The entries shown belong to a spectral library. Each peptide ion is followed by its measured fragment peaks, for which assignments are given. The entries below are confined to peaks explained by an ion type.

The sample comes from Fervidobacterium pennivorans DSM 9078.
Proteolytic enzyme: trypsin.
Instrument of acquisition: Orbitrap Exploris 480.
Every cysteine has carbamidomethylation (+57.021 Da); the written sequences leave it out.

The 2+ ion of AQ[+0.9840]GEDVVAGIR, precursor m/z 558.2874
158.092	6	y1-NH3
173.092	76	a2
175.119	35	y1
201.087	46	b2
258.108	14	b3
302.098	9	internal GED
345.224	13	y3
416.264	30	y4
515.331	48	y5
614.402	27	y6
729.427	46	y7
858.469	14	y8
897.478	6	y9-H2O
915.489	100	y9
1026.523	5	y10-H2O
Estimated confidence: 95%

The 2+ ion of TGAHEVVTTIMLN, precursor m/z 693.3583
133.061	73	y1
229.118	22	y2-NH3
246.145	59	y2
367.176	9	b4
377.184	9	y3
439.722	37	b9-H2O^2
496.218	20	b5
567.289	7	a6
595.282	41	b6
674.357	8	y6-H2O
676.340	10	b7-H2O
777.389	15	b8-H2O
795.396	21	b8
878.437	100	b9-H2O
896.446	51	b9
991.520	81	b10-H2O
1009.532	25	b10
1140.571	25	b11
Estimated confidence: 99%

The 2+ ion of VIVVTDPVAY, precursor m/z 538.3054
136.075	50	Imm-Y
182.081	100	y1
185.164	38	a2
213.159	54	b2
253.118	35	y2
268.165	14	internal PVA
312.153	6	internal DPV
312.227	37	b3
314.133	6	internal TDP
316.151	5	internal VTD
383.302	5	a4
411.295	7	b4
413.199	5	internal VTDP
415.219	12	internal VVTD
449.236	6	y4
609.363	7	b6-H2O
627.370	11	b6
724.419	6	b7
Estimated confidence: 99%